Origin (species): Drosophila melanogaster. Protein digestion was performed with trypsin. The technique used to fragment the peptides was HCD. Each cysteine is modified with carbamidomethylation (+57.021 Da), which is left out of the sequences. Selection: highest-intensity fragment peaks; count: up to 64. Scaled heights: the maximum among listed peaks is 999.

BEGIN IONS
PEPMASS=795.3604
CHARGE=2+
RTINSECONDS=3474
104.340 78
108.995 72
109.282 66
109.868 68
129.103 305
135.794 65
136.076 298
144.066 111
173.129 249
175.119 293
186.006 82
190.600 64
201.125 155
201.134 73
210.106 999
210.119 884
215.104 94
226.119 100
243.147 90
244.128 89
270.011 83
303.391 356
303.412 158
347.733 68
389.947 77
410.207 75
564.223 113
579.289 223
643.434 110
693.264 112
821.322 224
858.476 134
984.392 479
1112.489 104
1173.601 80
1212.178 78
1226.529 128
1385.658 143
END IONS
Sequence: SLYNKYQECNDR
Reliability: 0.99
Not ruled out: none found
Modified residues: only the fixed ones
Calculated monoisotopic mass: 1588.6940 Da
Precursor mass error: +7.7 ppm
Matched intensity: 31%
Bond coverage: 8 of 11
Specificity: one end was not made by the enzyme
Residues whose order the peaks leave open: S1-L2, C9-D11
Explained peaks: 984.392 y7; 136.076 imm. Y; 175.119 y1; 173.129 a2; 821.322 y6; 201.125 b2; 1226.529 y9; 564.223 y4; 693.264 y5; 1112.489 y8